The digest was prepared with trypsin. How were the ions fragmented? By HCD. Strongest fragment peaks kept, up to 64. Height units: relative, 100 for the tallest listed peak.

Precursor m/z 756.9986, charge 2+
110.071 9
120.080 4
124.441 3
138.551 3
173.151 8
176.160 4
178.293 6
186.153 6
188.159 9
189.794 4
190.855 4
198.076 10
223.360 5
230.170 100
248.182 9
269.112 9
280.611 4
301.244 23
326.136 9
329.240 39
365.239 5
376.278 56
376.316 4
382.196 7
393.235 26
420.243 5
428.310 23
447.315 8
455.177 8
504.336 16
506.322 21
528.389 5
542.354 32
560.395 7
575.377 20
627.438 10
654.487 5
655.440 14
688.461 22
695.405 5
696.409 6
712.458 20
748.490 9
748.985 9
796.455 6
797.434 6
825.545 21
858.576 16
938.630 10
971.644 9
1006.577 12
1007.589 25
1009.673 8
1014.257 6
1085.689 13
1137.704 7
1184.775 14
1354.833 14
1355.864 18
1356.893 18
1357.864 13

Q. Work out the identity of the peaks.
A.
230.170,cleaved tag
376.278,y1
329.240,b1
542.354,b3
301.244,a1
428.310,b2
688.461,y4
825.545,b6
712.458,b5
575.377,y3
858.576,y6
504.336,y2
655.440,b4
1184.775,y9
1085.689,y8
627.438,a4
938.630,b7
971.644,y7
748.985,parent-NH3++ isotope
748.490,parent-NH3++
1009.673,b8
1137.704,b9

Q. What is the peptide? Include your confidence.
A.
#1 [+229.1629]-VVNLGILAQK[+229.1629] | 0.99

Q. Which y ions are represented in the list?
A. y1, y2, y3, y4, y6, y7, y8 and y9.

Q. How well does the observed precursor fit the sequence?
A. A theoretical m/z of 756.9975 puts the error at +1.4 ppm.

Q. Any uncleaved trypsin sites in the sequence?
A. Zero missed sites.